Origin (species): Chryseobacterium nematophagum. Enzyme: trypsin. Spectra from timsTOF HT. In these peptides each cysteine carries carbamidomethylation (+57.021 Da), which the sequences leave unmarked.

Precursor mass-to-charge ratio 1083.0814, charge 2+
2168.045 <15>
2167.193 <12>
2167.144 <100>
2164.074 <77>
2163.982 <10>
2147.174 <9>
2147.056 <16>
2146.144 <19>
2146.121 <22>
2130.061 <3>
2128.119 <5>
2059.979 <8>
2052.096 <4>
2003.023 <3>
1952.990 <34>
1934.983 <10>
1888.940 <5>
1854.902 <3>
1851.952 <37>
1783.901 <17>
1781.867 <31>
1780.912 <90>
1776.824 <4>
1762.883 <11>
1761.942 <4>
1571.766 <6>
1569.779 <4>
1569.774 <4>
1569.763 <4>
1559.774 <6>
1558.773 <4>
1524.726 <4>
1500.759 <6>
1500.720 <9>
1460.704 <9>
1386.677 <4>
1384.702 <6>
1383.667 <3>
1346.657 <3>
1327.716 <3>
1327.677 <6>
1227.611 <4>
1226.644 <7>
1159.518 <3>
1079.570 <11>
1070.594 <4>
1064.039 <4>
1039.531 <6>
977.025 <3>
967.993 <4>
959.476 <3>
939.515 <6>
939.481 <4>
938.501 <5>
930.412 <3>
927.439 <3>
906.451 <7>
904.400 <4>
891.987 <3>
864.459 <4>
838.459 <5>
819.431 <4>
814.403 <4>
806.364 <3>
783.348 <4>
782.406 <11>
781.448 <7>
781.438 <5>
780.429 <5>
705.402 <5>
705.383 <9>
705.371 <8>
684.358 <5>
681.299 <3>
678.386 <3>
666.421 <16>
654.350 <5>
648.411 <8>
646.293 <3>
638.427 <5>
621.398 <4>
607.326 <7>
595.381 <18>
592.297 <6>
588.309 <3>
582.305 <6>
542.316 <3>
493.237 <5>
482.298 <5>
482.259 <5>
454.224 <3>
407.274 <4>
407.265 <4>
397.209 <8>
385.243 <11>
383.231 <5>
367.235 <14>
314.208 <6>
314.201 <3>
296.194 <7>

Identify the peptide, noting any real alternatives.
LVTAPLAN[+0.9840]GTFNTQDLTLFK
How sure: confident
Close rivals: nothing close

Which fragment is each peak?
296.194 b3-H2O, 314.208 b3, 367.235 b4-H2O, 383.231 int. TAPL, 385.243 b4, 397.209 int. PLAN[+0.9840], 407.265 y3, 482.298 b5, 595.381 b6, 621.398 y5, 638.427 a7, 648.411 b7-H2O, 666.421 b7, 781.448 b8, 838.459 b9, 939.515 b10, 967.993 y18-H2O^2, 1079.570 y9, 1226.644 y10, 1327.677 y11, 1384.702 y12, 1762.883 y16-H2O, 1780.912 y16, 1851.952 y17, 1934.983 y18-H2O, 1952.990 y18, 2052.096 y19

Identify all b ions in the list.
b3, b4, b5, b6, b7, b8, b9 and b10.

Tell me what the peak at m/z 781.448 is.
mz=781.448; ion=b8; description=the first 8 residues (LVTAPLAN), charge 1+